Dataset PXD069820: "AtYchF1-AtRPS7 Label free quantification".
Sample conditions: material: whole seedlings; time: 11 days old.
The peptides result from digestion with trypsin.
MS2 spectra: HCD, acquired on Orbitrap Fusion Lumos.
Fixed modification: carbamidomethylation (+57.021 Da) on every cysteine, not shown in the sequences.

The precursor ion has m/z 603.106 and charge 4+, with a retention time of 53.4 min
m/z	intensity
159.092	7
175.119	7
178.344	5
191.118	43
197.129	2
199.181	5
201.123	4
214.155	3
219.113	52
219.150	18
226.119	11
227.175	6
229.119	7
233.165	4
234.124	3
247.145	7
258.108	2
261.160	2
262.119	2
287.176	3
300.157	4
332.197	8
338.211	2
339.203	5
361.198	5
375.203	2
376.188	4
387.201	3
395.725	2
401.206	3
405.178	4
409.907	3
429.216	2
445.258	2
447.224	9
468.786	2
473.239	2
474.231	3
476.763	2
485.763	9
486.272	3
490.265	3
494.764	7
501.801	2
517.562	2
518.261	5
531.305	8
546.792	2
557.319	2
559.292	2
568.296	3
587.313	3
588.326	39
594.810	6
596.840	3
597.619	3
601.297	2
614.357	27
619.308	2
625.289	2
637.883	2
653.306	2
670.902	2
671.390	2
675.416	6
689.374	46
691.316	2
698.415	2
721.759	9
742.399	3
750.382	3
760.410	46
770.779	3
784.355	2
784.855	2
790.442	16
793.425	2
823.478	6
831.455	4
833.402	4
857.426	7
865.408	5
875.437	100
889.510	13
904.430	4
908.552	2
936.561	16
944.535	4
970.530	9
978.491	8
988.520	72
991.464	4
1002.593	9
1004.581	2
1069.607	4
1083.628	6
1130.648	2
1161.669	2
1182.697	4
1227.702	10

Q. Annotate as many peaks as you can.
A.
y1: 175.119
a2: 219.150
b2: 247.145
y6++: 338.211
y7++: 395.725
y11+++: 409.907
y8++: 445.258
y9++: 501.801
y10-NH3++: 557.319
y11++: 614.357
y12++: 670.902
y6: 675.416
y20+++: 721.759
y21+++: 770.779
y7: 790.442
y8: 889.510
y9: 1002.593
b10: 1069.607
y10: 1130.648
b11: 1182.697
y11: 1227.702

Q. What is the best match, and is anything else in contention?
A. VFANLRPATVLPQLVDASTLKR, very strong
Likely interfering peptide: AFLDATGGLWR (2+), giving b2 219.113, b3 332.197, y2 361.198, b4 447.224, b5 518.261, y4 531.305, y5 588.326, b6 619.308, y6 689.374, y7 760.410, y8 875.437, y9 988.520